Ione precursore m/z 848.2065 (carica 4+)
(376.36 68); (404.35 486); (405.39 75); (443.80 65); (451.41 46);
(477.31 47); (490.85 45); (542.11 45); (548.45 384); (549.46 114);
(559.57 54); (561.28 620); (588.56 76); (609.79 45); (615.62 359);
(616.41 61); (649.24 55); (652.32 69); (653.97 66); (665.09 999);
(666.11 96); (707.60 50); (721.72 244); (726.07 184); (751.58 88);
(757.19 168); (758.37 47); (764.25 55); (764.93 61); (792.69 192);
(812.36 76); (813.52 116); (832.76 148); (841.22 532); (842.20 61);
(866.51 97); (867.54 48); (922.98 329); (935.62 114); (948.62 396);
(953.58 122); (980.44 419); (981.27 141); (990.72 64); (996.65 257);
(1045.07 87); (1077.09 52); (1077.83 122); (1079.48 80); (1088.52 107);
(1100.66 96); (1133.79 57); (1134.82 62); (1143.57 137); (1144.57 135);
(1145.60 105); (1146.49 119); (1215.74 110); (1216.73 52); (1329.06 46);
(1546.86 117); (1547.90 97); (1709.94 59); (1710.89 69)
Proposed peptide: (+304.21)-VPSYDSFDSEDYPAALPNHK(+304.21)PK(+304.21) 99%
Modifications: a TMTpro tag on the N-terminus, a TMTpro tag on K20 and a TMTpro tag on K22
Elemental formula: C136[13C]21H236N30[15N]6O46
Monoisotopic mass: 3388.7761 Da
Share of listed intensity explained: 73%
Backbone bonds with an ion: 19 of 21
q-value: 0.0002
Measured neutral mass: 3388.797 Da
Peak annotations: {"451.41": "y1", "548.45": "y2", "490.85": "y3 2+", "559.57": "y4 2+", "665.09": "y6 2+", "721.72": "y7 2+", "757.19": "y8 2+", "792.69": "y9 2+", "841.22": "y10 2+", "922.98": "y11 2+", "615.62": "y11 3+", "980.44": "y12 2+", "653.97": "y12 3+", "1045.07": "y13 2+", "1088.52": "y14 2+", "726.07": "y14 3+", "764.25": "y15 3+", "813.52": "y16 3+", "996.65": "y21 3+", "404.35": "b1", "588.56": "b3", "751.58": "b4", "866.51": "b5", "953.58": "b6", "477.31": "b6 2+", "1100.66": "b7", "1215.74": "b8", "1546.86": "b11", "1709.94": "b12", "948.62": "b20 3+", "935.62": "b6-H2O", "764.93": "b11-H2O 2+", "376.36": "a1", "405.39": "b1 13C", "549.46": "y2 13C", "867.54": "b5 13C", "1216.73": "b8 13C", "1547.90": "b11 13C", "1710.89": "b12 13C"}

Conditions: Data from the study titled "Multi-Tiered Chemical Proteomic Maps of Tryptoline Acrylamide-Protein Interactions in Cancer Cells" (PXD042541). The sample derives from Homo sapiens. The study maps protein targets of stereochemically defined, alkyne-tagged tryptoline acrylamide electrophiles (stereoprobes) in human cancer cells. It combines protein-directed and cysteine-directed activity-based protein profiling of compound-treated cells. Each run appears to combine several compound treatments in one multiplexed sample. Experimental condition: strain: Ramos; material: cells. Digest: trypsin. Fragmented by CID. MS2 resolution: low (0.5 m/z tolerance).